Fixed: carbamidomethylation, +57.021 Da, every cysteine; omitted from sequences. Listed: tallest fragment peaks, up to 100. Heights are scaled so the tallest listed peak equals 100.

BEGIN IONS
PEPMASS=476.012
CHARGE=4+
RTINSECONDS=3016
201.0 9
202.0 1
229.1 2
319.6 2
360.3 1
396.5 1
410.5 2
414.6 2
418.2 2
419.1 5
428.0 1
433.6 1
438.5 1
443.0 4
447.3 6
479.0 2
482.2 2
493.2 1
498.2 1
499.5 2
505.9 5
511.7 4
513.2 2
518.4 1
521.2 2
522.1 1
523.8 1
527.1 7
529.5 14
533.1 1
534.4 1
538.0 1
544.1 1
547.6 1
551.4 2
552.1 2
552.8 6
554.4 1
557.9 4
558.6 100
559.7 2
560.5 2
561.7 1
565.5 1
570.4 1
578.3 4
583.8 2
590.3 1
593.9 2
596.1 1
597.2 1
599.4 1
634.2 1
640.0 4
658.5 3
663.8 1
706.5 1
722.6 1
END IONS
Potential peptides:
- DLSAAKETEHLFAKKGR: high, 99%
Modified residues: none
Elemental formula: C83H137N25O26
Calculated monoisotopic mass: 1900.0167 Da
Backbone bonds with an ion: 4 of 16
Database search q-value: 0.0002
Fragment annotation:
ion	m/z
y(10)²⁺	593.9
y(11)²⁺	658.5
y(14)³⁺	529.5
y(15)³⁺	558.6
b(2)	229.1
a(2)	201.0

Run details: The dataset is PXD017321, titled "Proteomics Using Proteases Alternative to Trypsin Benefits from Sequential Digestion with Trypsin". Source organism: Schizosaccharomyces pombe OY26. Experimental condition: strain: oy26; material: whole cell lysate; extract: in-gel digest with AspN. Protease: Asp-N. Acquisition details: instrument LTQ Orbitrap Elite, fragmentation CID. The fragment scans are low resolution (about ±0.5 m/z).